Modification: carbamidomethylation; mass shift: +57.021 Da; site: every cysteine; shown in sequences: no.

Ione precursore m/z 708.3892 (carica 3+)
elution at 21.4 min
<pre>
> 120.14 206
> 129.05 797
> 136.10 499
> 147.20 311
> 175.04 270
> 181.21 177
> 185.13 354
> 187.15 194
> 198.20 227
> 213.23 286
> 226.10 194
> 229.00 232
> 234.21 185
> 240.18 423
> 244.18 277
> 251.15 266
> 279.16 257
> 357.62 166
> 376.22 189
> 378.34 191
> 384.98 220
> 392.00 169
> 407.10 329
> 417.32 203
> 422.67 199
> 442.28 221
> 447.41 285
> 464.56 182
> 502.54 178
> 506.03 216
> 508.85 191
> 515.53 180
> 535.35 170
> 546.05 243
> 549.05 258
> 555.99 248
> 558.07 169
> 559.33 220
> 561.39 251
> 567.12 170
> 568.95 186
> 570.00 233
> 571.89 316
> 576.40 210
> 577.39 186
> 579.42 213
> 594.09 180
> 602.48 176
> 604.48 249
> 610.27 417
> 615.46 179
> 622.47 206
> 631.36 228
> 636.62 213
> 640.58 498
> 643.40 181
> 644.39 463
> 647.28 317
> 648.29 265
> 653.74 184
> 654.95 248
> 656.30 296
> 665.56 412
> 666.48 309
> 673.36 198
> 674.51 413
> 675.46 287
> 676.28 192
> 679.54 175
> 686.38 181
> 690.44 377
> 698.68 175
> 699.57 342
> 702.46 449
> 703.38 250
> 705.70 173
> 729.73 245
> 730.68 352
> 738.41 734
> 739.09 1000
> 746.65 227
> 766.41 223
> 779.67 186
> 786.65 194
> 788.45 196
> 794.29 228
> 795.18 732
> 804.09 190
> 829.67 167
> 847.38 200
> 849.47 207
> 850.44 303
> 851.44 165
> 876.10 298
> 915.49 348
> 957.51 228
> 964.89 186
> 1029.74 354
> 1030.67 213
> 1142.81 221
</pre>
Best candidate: YDQKIPVHINHINTFRK - very high, 99%
PTMs: none | Monoisotopic mass: 2122.1436 Da | Precursor mass error: +1.0 ppm | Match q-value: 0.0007 | Observed mass: 2122.146 Da
Assigned peaks: {"147.20": "y1", "665.56": "y5", "915.49": "y7", "1029.74": "y8", "515.53": "y8^2", "1142.81": "y9", "571.89": "y9^2", "640.58": "y10^2", "738.41": "y12^2", "795.18": "y13^2", "279.16": "b2", "407.10": "b3", "535.35": "b4", "673.36": "b11^2", "251.15": "a2", "631.36": "b5-NH3 or y10-H2O^2", "702.46": "p-H2O^3", "120.14": "imm F", "136.10": "imm Y", "1030.67": "y8 M+1"}

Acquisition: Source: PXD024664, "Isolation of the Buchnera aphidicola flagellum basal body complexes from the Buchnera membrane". Sample origin: Buchnera aphidicola str. APS (Acyrthosiphon pisum). Conditions of this sample: strain: APS (symbiont of Acyrthosiphon pisum); material: Buchnera cells isolated from pea aphids; host: Acyrthosiphon pisum line LSR1, 4th instar. Digestion protease: trypsin. MS instrument: Orbitrap Fusion. Fragment m/z values are accurate only to about 0.5.